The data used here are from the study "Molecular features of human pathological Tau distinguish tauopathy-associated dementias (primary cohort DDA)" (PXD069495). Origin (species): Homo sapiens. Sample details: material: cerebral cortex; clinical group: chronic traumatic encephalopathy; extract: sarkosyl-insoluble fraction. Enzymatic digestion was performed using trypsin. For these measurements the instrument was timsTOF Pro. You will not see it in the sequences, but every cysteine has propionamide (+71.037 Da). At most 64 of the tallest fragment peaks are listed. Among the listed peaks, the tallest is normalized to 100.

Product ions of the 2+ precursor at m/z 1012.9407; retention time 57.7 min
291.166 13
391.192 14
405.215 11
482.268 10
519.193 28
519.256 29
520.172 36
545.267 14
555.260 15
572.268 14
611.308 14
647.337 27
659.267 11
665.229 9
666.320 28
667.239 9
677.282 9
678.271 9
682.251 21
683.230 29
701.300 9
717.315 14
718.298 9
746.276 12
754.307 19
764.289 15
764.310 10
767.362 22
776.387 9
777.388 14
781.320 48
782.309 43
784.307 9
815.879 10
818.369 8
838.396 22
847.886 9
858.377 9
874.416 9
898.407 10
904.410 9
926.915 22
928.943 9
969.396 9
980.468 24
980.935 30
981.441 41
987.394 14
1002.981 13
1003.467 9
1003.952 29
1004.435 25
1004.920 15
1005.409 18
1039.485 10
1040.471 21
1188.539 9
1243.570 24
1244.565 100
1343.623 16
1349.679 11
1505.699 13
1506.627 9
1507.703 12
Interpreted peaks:
391.192	y3+
519.193	b5+
519.256	y4+
665.229	b6-NH3+
666.320	y5+
682.251	b6+
764.289	b7-NH3+
767.362	y6+
781.320	b7+
818.369	y14++
838.396	y7+
980.935	precursor-CH4SO++
981.441	precursor-CH4SO++ M+1
1004.435	precursor-NH3++
1040.471	y9+
1244.565	y11+
1343.623	y12+
1506.627	b14+
Proposed sequence: M[+15.9949]AGNEYVGFSN[+0.9840]ATFQSER (confidence 75%) or M[+15.9949]AGN[+0.9840]EYVGFSNATFQSER (confidence 20%)
Localization is not certain.
From protein: Glutaminase kidney isoform, mitochondrial (GLS, O94925) | Organism: Homo sapiens